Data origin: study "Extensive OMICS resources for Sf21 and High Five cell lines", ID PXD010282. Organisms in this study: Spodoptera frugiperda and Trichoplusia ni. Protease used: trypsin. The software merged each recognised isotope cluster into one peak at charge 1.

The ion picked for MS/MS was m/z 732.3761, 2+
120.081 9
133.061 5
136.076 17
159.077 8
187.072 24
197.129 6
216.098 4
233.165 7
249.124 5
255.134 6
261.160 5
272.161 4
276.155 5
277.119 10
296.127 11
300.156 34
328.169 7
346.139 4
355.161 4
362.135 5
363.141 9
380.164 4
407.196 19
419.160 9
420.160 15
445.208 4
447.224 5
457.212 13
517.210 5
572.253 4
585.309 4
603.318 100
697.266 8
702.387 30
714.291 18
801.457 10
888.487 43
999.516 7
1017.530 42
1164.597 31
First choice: DALFESVVPVMEK
P(correct): 99%
Modifications: none
Formula: C66H106N14O21S
Calculated monoisotopic mass: 1462.7378 Da
Error: -0.1 ppm
Intensity explained: 76%
Cleavages seen: 9 of 12
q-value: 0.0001
Source protein: Enhancer of mRNA-decapping protein 4 isoform X1 (LOC113501101, A0A7E5WB31)
Peak annotations:
120.081 9 Imm-F
133.061 5 ?
136.076 17 ?
159.077 8 a2
187.072 24 b2
197.129 6 int(VP)
216.098 4 ?
233.165 7 int(LF-CO)
249.124 5 int(FE-CO)
255.134 6 ?
261.160 5 int(LF)
272.161 4 a3
276.155 5 y2
277.119 10 int(FE)
296.127 11 ?
300.156 34 b3
328.169 7 int(PVM)
346.139 4 ?
355.161 4 ?
362.135 5 ?
363.141 9 ?
380.164 4 ?
407.196 19 y3
419.160 9 ?
420.160 15 ?
445.208 4 ?
447.224 5 b4
457.212 13 int(PVME)
517.210 5 ?
572.253 4 ?
585.309 4 y5-H2O
603.318 100 y5
697.266 8 ?
702.387 30 y6
714.291 18 ?
801.457 10 y7
888.487 43 y8
999.516 7 y9-H2O
1017.530 42 y9
1164.597 31 y10